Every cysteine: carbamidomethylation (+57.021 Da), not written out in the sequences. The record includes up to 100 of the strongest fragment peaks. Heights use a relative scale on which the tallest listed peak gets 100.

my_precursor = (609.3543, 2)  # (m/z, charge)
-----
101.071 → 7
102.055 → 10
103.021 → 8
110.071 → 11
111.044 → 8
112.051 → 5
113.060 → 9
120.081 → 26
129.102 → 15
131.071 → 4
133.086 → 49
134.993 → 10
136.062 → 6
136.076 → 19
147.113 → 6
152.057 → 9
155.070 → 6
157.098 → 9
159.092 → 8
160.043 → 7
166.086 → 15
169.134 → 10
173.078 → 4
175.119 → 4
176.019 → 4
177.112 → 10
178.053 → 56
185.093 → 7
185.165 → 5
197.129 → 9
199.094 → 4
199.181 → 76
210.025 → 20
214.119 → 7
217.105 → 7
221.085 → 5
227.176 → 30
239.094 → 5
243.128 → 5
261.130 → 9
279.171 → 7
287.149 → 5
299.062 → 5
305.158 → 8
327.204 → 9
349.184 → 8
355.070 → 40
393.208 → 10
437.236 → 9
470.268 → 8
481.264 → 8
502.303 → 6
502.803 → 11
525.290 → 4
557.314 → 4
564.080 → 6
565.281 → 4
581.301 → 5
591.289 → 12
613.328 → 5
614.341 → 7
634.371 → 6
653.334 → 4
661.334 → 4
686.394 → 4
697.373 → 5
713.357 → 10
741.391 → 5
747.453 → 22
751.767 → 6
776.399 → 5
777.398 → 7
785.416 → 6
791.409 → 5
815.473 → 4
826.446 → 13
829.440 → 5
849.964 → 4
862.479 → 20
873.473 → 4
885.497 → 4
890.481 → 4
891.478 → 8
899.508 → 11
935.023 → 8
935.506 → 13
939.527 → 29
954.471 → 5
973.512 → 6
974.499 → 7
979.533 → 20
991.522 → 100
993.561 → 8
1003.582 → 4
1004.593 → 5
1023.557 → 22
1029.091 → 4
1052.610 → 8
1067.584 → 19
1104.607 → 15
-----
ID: IIEDLRAQIF
Confidence: 99%
Modified residues: none
Chemical formula: C56H92N14O16
Error: +10.2 ppm
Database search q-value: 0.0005
Source protein: Keratin, type I cytoskeletal 18 (KRT18, P05783)
Residues: 132-141
Termini: one end was not made by the enzyme
Peak labels: 166.086 (y1) | 279.171 (y2) | 634.371 (y5) | 747.453 (y6) | 862.479 (y7) | 991.522 (y8) | 1104.607 (y9) | 227.176 (b2) | 939.527 (b8) | 470.268 (b8 2+) | 1052.610 (b9) | 973.512 (y8-H2O) | 974.499 (y8-NH3) | 199.181 (a2) | 101.071 (Imm-Q) | 102.055 (Imm-E) | 120.081 (Imm-F)

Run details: The sample is from Homo sapiens. Sample conditions: genotype: CPE knockout. enzyme=trypsin. The spectra were recorded on Orbitrap Exploris 480.